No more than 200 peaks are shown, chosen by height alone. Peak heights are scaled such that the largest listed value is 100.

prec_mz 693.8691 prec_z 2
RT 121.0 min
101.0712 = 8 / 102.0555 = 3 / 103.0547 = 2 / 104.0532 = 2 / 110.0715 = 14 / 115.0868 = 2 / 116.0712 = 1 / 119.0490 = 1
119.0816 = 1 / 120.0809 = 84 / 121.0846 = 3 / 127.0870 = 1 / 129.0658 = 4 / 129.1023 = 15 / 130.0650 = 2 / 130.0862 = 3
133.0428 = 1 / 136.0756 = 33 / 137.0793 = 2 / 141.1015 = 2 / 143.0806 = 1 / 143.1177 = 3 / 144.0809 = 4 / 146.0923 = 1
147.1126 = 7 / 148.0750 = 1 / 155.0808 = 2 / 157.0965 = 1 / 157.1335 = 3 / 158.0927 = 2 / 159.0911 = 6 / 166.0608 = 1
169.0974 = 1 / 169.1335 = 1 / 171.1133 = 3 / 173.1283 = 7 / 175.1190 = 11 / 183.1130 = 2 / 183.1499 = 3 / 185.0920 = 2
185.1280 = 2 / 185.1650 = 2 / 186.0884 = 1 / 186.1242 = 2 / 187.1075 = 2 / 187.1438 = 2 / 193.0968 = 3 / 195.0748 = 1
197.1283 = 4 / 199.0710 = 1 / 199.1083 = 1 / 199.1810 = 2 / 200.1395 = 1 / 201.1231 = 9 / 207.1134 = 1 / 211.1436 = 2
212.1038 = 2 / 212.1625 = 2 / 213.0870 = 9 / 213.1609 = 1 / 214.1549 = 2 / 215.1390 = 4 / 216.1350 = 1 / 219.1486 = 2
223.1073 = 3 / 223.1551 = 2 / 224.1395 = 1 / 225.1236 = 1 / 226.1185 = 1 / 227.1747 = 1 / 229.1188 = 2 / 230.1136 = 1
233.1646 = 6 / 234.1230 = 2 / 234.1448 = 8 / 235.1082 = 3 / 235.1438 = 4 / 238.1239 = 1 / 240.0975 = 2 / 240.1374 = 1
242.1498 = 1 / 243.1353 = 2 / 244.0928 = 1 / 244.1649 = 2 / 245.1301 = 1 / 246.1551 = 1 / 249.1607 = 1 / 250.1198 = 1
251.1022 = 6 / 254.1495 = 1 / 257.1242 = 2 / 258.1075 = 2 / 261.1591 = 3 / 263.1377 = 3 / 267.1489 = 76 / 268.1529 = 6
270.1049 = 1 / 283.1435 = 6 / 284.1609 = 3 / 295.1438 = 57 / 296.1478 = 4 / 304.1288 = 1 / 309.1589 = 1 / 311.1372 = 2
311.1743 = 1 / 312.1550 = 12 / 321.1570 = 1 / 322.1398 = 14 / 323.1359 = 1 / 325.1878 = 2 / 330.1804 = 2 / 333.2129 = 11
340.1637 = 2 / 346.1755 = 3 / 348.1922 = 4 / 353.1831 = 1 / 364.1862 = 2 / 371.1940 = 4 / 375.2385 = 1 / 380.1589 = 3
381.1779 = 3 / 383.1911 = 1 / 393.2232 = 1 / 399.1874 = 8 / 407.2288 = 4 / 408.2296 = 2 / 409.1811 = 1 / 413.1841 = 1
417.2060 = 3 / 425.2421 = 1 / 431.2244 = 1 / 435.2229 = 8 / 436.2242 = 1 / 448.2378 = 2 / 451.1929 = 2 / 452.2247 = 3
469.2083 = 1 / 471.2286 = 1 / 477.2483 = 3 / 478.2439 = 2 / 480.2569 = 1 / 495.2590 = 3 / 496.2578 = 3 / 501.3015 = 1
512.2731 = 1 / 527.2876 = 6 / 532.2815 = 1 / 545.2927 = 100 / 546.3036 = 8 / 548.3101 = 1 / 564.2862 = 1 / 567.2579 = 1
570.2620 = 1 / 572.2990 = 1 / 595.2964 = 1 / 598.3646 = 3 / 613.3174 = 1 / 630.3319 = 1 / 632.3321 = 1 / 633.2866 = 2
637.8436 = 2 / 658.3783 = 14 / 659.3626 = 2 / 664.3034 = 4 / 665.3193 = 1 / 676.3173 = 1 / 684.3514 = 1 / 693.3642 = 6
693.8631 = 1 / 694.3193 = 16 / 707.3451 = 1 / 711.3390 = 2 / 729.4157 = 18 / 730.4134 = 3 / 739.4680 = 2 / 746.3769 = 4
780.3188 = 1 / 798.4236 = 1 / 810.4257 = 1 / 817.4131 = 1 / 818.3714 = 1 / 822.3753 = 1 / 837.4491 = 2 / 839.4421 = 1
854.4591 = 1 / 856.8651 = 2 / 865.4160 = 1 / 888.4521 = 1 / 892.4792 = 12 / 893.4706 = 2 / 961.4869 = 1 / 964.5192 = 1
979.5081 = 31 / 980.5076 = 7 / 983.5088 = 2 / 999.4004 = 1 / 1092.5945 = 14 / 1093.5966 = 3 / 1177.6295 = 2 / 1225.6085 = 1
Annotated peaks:
120.0809,imm. F
121.0846,imm. F M+1
129.1023,y1-H2O
130.0862,y1-NH3
136.0756,imm. Y
137.0793,imm. Y M+1
147.1126,y1
157.1335,int. AI-CO
169.0974,int. VS-H2O
173.1283,int. IS-CO
183.1130,int. IS-H2O
183.1499,int. IP-CO
185.0920,int. PD-CO
185.1280,int. AI
187.1075,int. VS
201.1231,int. IS
207.1134,int. YA-CO
211.1436,int. IP
213.0870,int. PD
216.1350,y2-H2O
223.1073,int. SY-CO
233.1646,int. FI-CO
234.1448,y2
235.1082,int. YA
251.1022,int. SY
261.1591,int. FI
267.1489,a2
268.1529,a2 M+1
295.1438,b2
296.1478,b2 M+1
304.1288,int. SYA-H2O
312.1550,int. PDV
322.1398,int. SYA
330.1804,int. FIS-H2O
333.2129,y3
346.1755,int. ISY-H2O
348.1922,int. FIS
364.1862,int. ISY
399.1874,int. PDVS
425.2421,int. IPDV
435.2229,int. ISYA
436.2242,int. ISYA M+1
448.2378,y4
477.2483,b4-H2O
495.2590,b4
527.2876,y5-H2O
545.2927,y5
658.3783,y6
729.4157,y7
730.4134,y7 M+1
892.4792,y8
979.5081,y9
980.5076,y9 M+1
1092.5945,y10
1093.5966,y10 M+1
Hits:
- FFISYAIPDVSK (very strong, 99%)
Mods: none; Precursor mass error: +0.4 ppm; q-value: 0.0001; Observed mass: 1385.724 Da; Order not shown by the fragments: none

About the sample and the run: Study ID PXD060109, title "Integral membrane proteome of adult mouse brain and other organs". Taxon: Mus musculus. The sample: genotype: wild type; material: intestine; extract: integral membrane fraction (carbonate-extracted); time: adult. The digesting enzyme was trypsin.